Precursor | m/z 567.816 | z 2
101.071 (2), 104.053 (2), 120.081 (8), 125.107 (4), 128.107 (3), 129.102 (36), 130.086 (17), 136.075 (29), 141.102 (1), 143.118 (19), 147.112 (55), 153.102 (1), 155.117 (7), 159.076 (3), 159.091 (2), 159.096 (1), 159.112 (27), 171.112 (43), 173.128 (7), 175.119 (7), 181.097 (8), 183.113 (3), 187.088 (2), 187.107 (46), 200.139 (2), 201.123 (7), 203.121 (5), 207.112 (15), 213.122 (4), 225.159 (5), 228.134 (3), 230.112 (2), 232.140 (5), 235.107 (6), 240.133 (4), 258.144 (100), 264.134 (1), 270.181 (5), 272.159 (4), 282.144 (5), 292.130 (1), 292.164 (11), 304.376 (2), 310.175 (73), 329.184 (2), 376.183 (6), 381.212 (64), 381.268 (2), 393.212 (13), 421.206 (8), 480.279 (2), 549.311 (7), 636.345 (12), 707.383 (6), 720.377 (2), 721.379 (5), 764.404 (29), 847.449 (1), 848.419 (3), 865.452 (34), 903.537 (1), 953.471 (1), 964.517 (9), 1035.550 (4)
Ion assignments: imm. F 120.081, a2 143.118, b2-H2O 153.102, b2 171.112, y1 175.119, int. TGA 230.112, y2 232.140, int. VTG-H2O 240.133, int. VTG 258.144, b3 270.181, int. AVT 272.159, int. SGF 292.130, int. AVTG 329.184, y5 549.311, y6 636.345, y7 707.383, y8 764.404, y9-NH3 848.419, y9 865.452, y10 964.517, y11 1035.550
Ranked matches:
#1 VAVTGASGFLGR (confidence 99%)
Calculated mass: 1133.6193 Da
Intensity explained: 38%
Observed mass: 1133.617 Da
Residues the ladder does not order: G8-L10

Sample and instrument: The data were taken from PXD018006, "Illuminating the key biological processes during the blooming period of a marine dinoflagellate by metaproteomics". The sample derives from Prorocentrum donghaiense. The digesting enzyme was trypsin. Instrument: Q Exactive HF; fragmentation: HCD.